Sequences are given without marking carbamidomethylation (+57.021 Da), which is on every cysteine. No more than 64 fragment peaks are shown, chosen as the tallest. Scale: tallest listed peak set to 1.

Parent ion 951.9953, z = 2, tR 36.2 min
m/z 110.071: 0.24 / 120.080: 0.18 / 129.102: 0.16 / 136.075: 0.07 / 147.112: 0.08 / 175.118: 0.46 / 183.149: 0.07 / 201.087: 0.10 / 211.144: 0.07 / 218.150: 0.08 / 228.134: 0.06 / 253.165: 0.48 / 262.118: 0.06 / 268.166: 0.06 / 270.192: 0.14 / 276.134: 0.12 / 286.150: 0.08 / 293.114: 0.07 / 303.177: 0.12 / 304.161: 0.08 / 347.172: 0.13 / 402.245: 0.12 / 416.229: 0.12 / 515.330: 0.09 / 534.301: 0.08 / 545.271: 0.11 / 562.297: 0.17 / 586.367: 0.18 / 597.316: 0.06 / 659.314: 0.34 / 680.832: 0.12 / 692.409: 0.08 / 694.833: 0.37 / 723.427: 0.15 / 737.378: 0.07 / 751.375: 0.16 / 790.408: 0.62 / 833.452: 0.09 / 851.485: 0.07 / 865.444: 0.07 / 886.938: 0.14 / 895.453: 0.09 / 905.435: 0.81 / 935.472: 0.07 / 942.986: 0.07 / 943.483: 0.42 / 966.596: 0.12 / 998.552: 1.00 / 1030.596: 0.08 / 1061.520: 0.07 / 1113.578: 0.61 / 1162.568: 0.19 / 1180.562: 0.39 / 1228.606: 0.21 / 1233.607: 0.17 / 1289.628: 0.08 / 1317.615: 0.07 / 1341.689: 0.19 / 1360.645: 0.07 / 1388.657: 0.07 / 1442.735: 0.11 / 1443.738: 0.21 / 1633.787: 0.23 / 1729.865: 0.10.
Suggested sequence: IRYEIDDFQHAIVQR (99%)
Molecular formula: C85H131N25O25
Calculated monoisotopic mass: 1901.9748 Da
Precursor mass error: +0.7 ppm
Bond coverage: 13 of 14
Residues whose order the peaks leave open: Y3-E4
Fragment matches:
m/z 110.071: immonium H
m/z 120.080: immonium F
m/z 136.075: immonium Y
m/z 175.118: y1
m/z 228.134: internal VQ
m/z 253.165: b2-NH3
m/z 270.192: b2
m/z 276.134: internal FQ
m/z 286.150: y2-NH3
m/z 293.114: internal YE
m/z 303.177: y2
m/z 402.245: y3
m/z 416.229: b3-NH3
m/z 515.330: y4
m/z 534.301: a4
m/z 545.271: b4-NH3
m/z 562.297: b4
m/z 586.367: y5
m/z 659.314: b10^2
m/z 694.833: b11^2
m/z 723.427: y6
m/z 751.375: b12^2
m/z 790.408: b6
m/z 851.485: y7
m/z 886.938: y14-NH3^2
m/z 895.453: y14^2
m/z 905.435: b7
m/z 942.986: p-H2O^2
m/z 943.483: p-NH3^2
m/z 998.552: y8
m/z 1113.578: y9
m/z 1180.562: b9
m/z 1228.606: y10
m/z 1289.628: a10
m/z 1317.615: b10
m/z 1341.689: y11
m/z 1388.657: b11
m/z 1633.787: y13

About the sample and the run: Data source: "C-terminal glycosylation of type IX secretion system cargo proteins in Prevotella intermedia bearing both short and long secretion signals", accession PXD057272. Sample: Prevotella intermedia ATCC 25611 = DSM 20706. Conditions of this sample: strain: ATCC 25611; medium: brain-heart infusion and tryptic soy broth with hemin, vitamin K and cysteine; time: 24 h growth. The proteins were cleaved with trypsin. Spectra from Orbitrap Fusion Lumos.